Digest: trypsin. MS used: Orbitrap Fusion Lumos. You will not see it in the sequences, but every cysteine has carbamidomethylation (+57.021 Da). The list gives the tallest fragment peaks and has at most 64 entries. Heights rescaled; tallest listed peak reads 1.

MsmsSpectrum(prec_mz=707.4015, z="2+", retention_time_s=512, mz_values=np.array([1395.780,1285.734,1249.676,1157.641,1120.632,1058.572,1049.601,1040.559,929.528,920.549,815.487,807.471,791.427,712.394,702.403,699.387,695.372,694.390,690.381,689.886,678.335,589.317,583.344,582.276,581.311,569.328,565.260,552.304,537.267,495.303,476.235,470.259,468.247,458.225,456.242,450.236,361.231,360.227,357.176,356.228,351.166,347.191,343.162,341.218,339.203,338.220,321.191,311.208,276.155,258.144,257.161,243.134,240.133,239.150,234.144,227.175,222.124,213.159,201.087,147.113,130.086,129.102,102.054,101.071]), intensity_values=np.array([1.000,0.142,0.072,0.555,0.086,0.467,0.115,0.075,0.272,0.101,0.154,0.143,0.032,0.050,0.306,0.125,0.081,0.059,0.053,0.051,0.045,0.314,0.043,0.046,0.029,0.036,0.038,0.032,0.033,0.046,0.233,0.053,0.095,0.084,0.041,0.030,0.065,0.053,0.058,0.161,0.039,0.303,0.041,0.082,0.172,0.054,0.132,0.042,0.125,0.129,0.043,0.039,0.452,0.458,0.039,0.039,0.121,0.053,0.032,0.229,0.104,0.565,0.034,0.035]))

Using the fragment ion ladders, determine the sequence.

Since the precursor at m/z 707.4015 has charge 2+, its neutral mass is 1412.788 Da.

For the y series, read from the C-terminus and start from water plus a proton (19.018):
y1 147.113: +128.095 = K
y2 276.155: +129.042 = E
y3 347.191: +71.036 = A
y4 476.235: +129.044 = E
y5 589.317: +113.082 = L/I
y6 702.403: +113.086 = L/I
y7 815.487: +113.084 = L/I
y8 929.528: +114.041 = N
y9 1058.572: +129.044 = E
y10 1157.641: +99.069 = V
y11 1285.734: +128.093 = K
Step from the last y ion to MH+: 128.06 = Q

b ions read from the N-terminal end; the starting point is a proton (1.007):
b2 257.161: +256.154 = a mass that would fit K + Q
b3 356.228: +99.067 = V
b 712.394: +356.166 = an unread stretch

The peptide assignment is QKVENLLLEAEK, for which the calculated mass is 1412.787 Da. These steps cannot tell L from I.

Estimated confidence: 99%
Ion assignments: 101.071 -> a1, 102.054 -> immonium E, 129.102 -> y1-18, 130.086 -> y1-17, 147.113 -> y1, 201.087 -> int. EA, 227.175 -> int. LL, 239.150 -> b2-18, 240.133 -> b2-17, 243.134 -> int. LE, 257.161 -> b2, 258.144 -> y2-18, 276.155 -> y2, 338.220 -> b3-18, 339.203 -> b3-17, 341.218 -> int. NLL, 343.162 -> int. VEN, 347.191 -> y3, 356.228 -> b3, 357.176 -> int. ENL, 456.242 -> int. VENL, 458.225 -> y4-18, 468.247 -> b4-17, 470.259 -> int. ENLL, 476.235 -> y4, 589.317 -> y5, 694.390 -> b6-18, 695.372 -> b6-17, 702.403 -> y6, 712.394 -> b6, 807.471 -> b7-18, 815.487 -> y7, 920.549 -> b8-18, 929.528 -> y8, 1040.559 -> y9-18, 1049.601 -> b9-18, 1058.572 -> y9, 1120.632 -> b10-18, 1157.641 -> y10, 1249.676 -> b11-18, 1285.734 -> y11